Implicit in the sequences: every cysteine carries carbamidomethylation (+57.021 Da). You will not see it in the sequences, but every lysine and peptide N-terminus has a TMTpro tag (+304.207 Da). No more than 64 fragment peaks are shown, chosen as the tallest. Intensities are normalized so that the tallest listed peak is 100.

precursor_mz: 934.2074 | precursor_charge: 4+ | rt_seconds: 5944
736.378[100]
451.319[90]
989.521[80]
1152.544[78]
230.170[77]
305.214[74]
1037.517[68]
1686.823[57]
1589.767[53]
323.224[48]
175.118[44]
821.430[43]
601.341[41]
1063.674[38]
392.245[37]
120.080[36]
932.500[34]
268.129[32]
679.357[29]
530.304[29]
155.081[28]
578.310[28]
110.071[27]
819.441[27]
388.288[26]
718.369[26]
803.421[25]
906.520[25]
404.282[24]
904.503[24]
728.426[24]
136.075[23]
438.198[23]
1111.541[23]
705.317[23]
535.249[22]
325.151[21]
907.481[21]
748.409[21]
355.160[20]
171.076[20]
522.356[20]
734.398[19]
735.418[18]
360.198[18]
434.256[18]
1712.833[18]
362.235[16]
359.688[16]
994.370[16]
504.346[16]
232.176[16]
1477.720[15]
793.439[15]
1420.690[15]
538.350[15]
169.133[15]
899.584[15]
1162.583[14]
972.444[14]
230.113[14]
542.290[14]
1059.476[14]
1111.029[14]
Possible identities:
1) SGETGPVGP[Oxidation]P[Oxidation]GSPGPP[Oxidation]GPP[Oxidation]GPP[Oxidation]GPGIDMSAFAGLGQR - outside chance, 10%
2) SGETGPVGPP[Oxidation]GSP[Oxidation]GP[Oxidation]P[Oxidation]GPPGPP[Oxidation]GPGIDMSAFAGLGQR - outside chance, 10%
3) SGETGPVGP[Oxidation]P[Oxidation]GSP[Oxidation]GPP[Oxidation]GPPGPP[Oxidation]GPGIDMSAFAGLGQR - outside chance, 5%
4) SGETGPVGPP[Oxidation]GSPGP[Oxidation]P[Oxidation]GPP[Oxidation]GPP[Oxidation]GPGIDMSAFAGLGQR - outside chance, 5%
Observed mass: 3732.800 Da
Labelled peaks (best match): 736.378 (b_5); 989.521 (b_8); 1152.544 (y_11); 305.214 (whole tag); 1037.517 (y_10); 1686.823 (y_17); 1589.767 (y_16); 175.118 (y_1); 601.341 (y_6); 392.245 (b_1); 120.080 (imm F); 932.500 (b_7); 268.129 (int. GPP[Oxidation]); 679.357 (b_4); 530.304 (y_5); 155.081 (int. GP); 578.310 (b_3); 819.441 (y_8); 718.369 (b_5-H2O); 904.503 (a_7); 438.198 (int. P[Oxidation]GPP[Oxidation]G); 1111.541 (y_23(2+) iso1); 535.249 (int. PP[Oxidation]GPP[Oxidation]G); 325.151 (int. GPP[Oxidation]G); 748.409 (y_7); 355.160 (int. P[Oxidation]GSP); 171.076 (int. GP[Oxidation]); 360.198 (y_3); 1111.029 (y_23(2+))

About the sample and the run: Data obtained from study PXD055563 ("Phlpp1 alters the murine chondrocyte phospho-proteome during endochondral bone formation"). Species sampled: Mus musculus. Conditions of this sample: material: chondrocytes; extract: total protein (unenriched); fraction: 02. Protein cleavage by trypsin. Source instrument: Orbitrap Fusion Lumos.